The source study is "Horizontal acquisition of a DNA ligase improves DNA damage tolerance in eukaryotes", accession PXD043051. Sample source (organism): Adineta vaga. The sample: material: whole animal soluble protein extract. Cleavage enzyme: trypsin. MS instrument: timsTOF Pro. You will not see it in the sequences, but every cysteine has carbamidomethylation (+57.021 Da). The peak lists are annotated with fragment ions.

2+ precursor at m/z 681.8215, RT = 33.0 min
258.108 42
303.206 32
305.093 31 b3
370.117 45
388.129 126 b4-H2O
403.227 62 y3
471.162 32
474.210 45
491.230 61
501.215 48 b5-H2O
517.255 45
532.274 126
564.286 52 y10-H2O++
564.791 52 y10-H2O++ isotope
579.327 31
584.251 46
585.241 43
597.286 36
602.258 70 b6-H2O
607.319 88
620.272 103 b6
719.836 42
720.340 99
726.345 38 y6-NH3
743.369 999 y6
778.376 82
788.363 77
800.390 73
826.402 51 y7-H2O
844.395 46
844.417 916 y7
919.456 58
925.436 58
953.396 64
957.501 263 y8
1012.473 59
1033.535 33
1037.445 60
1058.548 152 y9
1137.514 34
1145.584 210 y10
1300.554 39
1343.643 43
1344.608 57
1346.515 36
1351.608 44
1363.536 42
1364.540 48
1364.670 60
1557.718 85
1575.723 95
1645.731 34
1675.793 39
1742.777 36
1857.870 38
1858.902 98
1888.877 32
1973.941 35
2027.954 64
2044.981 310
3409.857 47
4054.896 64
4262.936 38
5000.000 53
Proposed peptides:
1. GCSTITPQDLDR	99%
Modified residues: only the fixed ones
Chemical formula: C54H91N17O22S
Calculated monoisotopic mass: 1361.6245 Da
Share of listed intensity explained: 52%
Bonds covered: 6 of 11
Precursor neutral mass: 1361.628 Da
Order not shown by the fragments: G1-C2, P7-D9, L10-R12